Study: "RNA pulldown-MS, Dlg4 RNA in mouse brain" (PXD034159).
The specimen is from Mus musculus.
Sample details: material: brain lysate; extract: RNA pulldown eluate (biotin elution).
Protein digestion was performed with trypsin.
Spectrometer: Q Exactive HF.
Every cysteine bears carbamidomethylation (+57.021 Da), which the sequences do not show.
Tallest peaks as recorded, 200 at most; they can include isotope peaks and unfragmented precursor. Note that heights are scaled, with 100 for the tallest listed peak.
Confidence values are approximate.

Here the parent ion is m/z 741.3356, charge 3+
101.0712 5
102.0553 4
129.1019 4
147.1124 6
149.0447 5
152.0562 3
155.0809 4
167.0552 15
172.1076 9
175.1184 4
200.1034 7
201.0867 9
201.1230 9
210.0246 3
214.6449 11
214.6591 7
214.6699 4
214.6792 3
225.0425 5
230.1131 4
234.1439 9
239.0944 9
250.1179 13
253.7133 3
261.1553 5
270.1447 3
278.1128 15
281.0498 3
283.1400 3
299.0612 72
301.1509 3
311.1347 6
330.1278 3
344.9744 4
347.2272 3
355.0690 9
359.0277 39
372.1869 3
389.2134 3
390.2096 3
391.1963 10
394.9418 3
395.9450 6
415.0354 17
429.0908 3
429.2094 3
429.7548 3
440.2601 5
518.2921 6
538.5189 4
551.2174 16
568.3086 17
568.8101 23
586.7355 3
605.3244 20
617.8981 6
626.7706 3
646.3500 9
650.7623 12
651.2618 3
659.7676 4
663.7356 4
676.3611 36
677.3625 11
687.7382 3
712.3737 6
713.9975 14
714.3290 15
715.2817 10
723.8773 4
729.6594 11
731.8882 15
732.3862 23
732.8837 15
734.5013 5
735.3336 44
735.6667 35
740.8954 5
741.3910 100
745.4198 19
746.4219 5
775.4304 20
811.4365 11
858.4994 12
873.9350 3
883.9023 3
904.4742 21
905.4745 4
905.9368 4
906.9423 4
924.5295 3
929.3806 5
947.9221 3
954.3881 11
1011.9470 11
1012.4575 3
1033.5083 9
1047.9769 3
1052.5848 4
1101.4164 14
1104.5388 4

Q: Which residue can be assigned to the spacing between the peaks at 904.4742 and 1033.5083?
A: For a gap of 129.0341, the match is glutamate (E), with residue mass 129.0426.

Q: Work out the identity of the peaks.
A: 147.1124 y1 +K, 234.1439 y2 +S, 347.2272 y3 +L, 518.2921 y5 +GN, 605.3244 y6 +S, 676.3611 y7 +A, 775.4304 y8 +V, 904.4742 y9 +E, 1033.5083 y10 +E, 1104.5388 y11 +A, 883.9023 y16^2, 947.9221 y17^2 +Q, 1011.9470 y18^2 +Q, 200.1034 b2 +QA, 659.7676 b11^2, 129.1019 y1-18, 311.1347 b3-17, 954.3881 b8-17, 1101.4164 b9-17, 551.2174 b9-17^2, 586.7355 b10-17^2, 650.7623 b11-18^2, 715.2817 b12-18^2, 929.3806 b17-18^2, 101.0712 a1, 172.1076 a2, 735.3336 p-18^3, 330.1278 int AEE, 372.1869 int SGNL, 102.0553 immonium E, 651.2618 b11-18^2 iso1, 677.3625 y7 iso1, 735.6667 p-18^3 iso1, 905.4745 y9 iso1, 1012.4575 y18^2 iso1

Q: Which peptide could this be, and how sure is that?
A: QAQQDRDEM(+15.99)AEEVASGNLSK, probability 99%

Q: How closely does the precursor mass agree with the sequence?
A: With a calculated m/z of 741.3378, the error comes to -3.0 ppm.

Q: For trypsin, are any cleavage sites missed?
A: Number missed: 1, directly after R6.

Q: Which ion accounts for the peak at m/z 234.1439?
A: At m/z 234.1439: y2, corresponding to the last 2 residues (SK), charge 1+.